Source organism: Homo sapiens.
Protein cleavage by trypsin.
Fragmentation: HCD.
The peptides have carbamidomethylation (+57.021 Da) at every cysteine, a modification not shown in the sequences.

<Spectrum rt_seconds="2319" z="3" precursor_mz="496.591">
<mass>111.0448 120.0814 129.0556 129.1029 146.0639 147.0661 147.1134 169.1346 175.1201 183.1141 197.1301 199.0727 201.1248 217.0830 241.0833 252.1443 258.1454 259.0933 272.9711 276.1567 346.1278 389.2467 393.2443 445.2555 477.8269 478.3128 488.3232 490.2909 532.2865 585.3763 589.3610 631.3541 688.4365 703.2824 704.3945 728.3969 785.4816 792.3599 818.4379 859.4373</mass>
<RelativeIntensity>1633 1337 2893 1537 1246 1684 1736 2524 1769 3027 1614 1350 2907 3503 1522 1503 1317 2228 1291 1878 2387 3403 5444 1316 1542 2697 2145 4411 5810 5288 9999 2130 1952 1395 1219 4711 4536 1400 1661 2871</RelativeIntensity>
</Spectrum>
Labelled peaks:
  129.10 y1-H2O
  147.11 y1
  201.12 a2
  258.15 y2-H2O
  276.16 y2
  346.13 internal-SEE
  389.25 y3
  393.24 y7²⁺
  490.29 y4
  589.36 y5
  703.28 b6
  785.48 y7
Best candidate: EVSEEQ[+0.9840]PVVTLEK, 98%
Elemental formula: C64H106N14O26
Calculated mass: 1486.7403 Da
Matched intensity: 39%
Precursor neutral mass: 1486.751 Da